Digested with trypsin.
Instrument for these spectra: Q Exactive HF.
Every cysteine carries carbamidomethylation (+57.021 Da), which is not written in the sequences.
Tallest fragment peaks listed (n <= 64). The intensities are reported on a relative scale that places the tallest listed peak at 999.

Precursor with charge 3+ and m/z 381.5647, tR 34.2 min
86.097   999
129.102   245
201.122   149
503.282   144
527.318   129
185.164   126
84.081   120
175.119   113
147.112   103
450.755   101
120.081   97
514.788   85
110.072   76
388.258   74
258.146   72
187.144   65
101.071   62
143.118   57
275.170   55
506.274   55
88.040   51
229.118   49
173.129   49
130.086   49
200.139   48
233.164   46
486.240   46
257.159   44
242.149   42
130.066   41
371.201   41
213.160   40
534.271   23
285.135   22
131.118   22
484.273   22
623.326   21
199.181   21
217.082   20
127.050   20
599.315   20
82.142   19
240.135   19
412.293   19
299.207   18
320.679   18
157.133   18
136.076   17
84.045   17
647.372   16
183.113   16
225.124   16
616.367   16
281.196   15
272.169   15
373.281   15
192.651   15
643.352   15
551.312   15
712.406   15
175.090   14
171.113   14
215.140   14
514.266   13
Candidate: AKVLDIDLQK (99%)
Modifications: none | Elemental formula: C51H91N13O16 | Calculated mass: 1141.6707 Da | Mass error: +1.4 ppm | Cleavages seen: 8 of 9
Peak assignments: 86.10 -> L/I immonium | 129.10 -> y1-18 | 201.12 -> internal-LD-28 | 503.28 -> y4 | 527.32 -> b5 | 185.16 -> internal-VL-28 | 84.08 -> K-17 immonium | 147.11 -> y1 | 388.26 -> y3 | 258.15 -> y2-17 | 101.07 -> Q immonium | 275.17 -> y2 | 88.04 -> D immonium | 229.12 -> internal-LD | 130.09 -> y1-17 | 200.14 -> b2 | 257.16 -> y2-18 | 242.15 -> internal-LQ | 213.16 -> internal-VL | 412.29 -> b4 | 299.21 -> b3 | 84.05 -> Q-17 immonium | 183.11 -> b2-17 | 616.37 -> y5 | 281.20 -> b3-18